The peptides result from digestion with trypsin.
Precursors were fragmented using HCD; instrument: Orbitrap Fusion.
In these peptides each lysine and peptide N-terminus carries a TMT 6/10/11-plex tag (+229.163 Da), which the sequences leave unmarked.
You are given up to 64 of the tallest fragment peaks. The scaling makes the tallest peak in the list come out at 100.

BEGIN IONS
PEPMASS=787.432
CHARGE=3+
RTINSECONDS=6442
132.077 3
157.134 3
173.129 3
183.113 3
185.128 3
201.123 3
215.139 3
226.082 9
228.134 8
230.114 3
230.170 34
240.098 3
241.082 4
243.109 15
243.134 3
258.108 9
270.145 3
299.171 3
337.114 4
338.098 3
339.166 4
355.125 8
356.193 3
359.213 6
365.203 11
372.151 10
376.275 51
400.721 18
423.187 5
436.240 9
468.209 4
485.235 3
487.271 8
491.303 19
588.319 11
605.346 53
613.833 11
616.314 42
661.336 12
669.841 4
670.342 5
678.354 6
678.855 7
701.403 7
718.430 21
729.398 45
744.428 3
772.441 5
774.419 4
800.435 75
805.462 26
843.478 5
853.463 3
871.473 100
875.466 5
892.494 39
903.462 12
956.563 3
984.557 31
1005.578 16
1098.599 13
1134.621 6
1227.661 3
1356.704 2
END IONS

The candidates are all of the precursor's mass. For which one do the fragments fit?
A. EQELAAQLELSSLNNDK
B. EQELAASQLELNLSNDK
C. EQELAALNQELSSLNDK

C

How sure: 0.99
Interpreted peaks: int LA-CO (157.134), int LS-CO (173.129), int LS-H2O (183.113), int LA (185.128), int LS (201.123), int EL-CO (215.139), int LN (228.134), int QE-CO (230.114), whole tag (230.170), int QE-H2O (240.098), int NQ (243.109), int EL (243.134), int QE (258.108), int ALN (299.171), int LNQ (356.193), b1 (359.213), int NQE (372.151), y1 (376.275), int LNQE (485.235), b2 (487.271), y2 (491.303), a3 (588.319), y3 (605.346), b3 (616.314), y4-NH3 (701.403), y4 (718.430), b4 (729.398), a5 (772.441), b5 (800.435), y5 (805.462), a6 (843.478), b6-H2O (853.463), b6 (871.473), y6-NH3 (875.466), y6 (892.494), a7 (956.563), b7 (984.557), y7 (1005.578), b8 (1098.599), y8 (1134.621)